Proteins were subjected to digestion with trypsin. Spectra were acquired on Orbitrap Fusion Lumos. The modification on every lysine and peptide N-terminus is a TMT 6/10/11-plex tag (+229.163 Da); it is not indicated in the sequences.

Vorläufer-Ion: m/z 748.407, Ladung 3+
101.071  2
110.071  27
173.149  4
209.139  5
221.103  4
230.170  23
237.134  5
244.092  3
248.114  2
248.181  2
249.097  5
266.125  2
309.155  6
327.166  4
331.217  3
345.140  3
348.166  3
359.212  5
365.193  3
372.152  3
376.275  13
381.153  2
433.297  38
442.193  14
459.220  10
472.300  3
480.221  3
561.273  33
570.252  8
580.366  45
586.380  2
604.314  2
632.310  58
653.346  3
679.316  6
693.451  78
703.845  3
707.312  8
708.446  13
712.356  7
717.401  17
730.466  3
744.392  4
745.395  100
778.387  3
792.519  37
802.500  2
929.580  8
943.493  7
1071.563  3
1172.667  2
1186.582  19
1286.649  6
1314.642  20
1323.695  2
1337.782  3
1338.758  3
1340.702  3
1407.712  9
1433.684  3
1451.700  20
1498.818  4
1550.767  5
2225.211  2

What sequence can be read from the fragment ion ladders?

With a charge of 3+, the precursor at m/z 748.407 amounts to 2242.199 Da as a neutral molecule.

From a start of water plus a proton (19.018), the y ions read from the C-terminal end:
y1 376.275: +357.257 = K(+229.16)
y2 433.297: +57.022 = G
y3 580.366: +147.069 = F
y4 693.451: +113.085 = L/I
y5 792.519: +99.068 = V
y6 929.580: +137.061 = H
y8 1172.667: +243.087 = a gap consistent with D + Q, or E + N, or G + W
y(n) 1498.818: +326.151 = residues left unassigned
From the last y ion to the intact peptide (MH+): 744.39 = residues left unassigned

Start at 1.007 (a proton) and follow the b series from the N-terminus:
b1 359.212: +358.205 = E with the terminal +229.16
b3 561.273: +202.061 = a gap consistent with A + M, or C + V, or D + S
b4 632.310: +71.037 = A
b5 745.395: +113.085 = L/I
b7 943.493: +198.098 = a gap consistent with P + T
b8 1071.563: +128.070 = Q
b9 1186.582: +115.019 = D
b10 1314.642: +128.060 = Q
b11 1451.700: +137.058 = H
b12 1550.767: +99.067 = V

Result: E<gap 202.061>AL<gap 198.098>QDQHVLFGK, incomplete where a mass is shown. L stands for leucine or isoleucine, which have the same mass.

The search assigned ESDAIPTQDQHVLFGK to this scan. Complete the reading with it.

The gap of 202.061 is SD, calculated 202.059.
The gap of 198.098 is PT, calculated 198.100.
Total: 2242.200 Da calculated, 2242.199 Da from the precursor.

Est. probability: 99%
Fragment assignments: 745.40 b5, 693.45 y4, 632.31 b4, 580.37 y3, 433.30 y2, 792.52 y5, 561.27 b3, 110.07 immonium H, 230.17 cleaved tag, 1451.70 b11, 1314.64 b10, 1186.58 b9, 717.40 a5, 442.19 internal PTQD, 376.28 y1, 570.25 internal PTQDQ, 929.58 y6, 707.31 internal PTQDQH, 943.49 b7, 309.16 internal PTQ-H2O, 1286.65 a10, 237.13 internal HV, 359.21 b1, 209.14 internal HV-CO, 1550.77 b12, 1498.82 y11, 327.17 internal PTQ, 1433.68 b11-H2O, 345.14 internal TQD, 244.09 internal QD, 372.15 internal QDQ, 1071.56 b8, 480.22 internal DQHV, 331.22 a1, 365.19 internal QHV, 604.31 a4, 1172.67 y8, 381.15 internal DQH, 266.13 internal QH, 101.07 immonium Q